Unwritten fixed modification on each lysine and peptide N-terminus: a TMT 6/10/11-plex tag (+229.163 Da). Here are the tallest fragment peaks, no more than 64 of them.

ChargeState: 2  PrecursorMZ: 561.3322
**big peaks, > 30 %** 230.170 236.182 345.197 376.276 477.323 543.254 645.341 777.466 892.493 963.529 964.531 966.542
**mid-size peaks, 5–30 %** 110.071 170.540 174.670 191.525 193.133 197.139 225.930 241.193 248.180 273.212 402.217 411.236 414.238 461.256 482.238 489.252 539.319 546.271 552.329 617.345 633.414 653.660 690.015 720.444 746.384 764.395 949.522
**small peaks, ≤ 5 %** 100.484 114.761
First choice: DGSGVTK
Confidence: 0.99
Modifications: only the fixed ones | Formula: C42[13C]8H86N10[15N]2O16 | Monoisotopic mass: 1120.6494 Da | Intensity explained: 45% | Taxon: Canis lupus | Observed mass: 1120.650 Da
Identified fragments: intact tag (230.170), b1 (345.197), y1 (376.276), b2 (402.217), a3 (461.256), y2 (477.323), b3 (489.252), b4 (546.271), p-H2O²⁺ (552.329), a5 (617.345), y4 (633.414), b5 (645.341), y5 (720.444), b6 (746.384), y6 (777.466)

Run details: Organism: Canis lupus familiaris. Recorded for this sample: strain: MDCK-II. Proteolysis was carried out with trypsin. For these measurements the instrument was Orbitrap Fusion Lumos.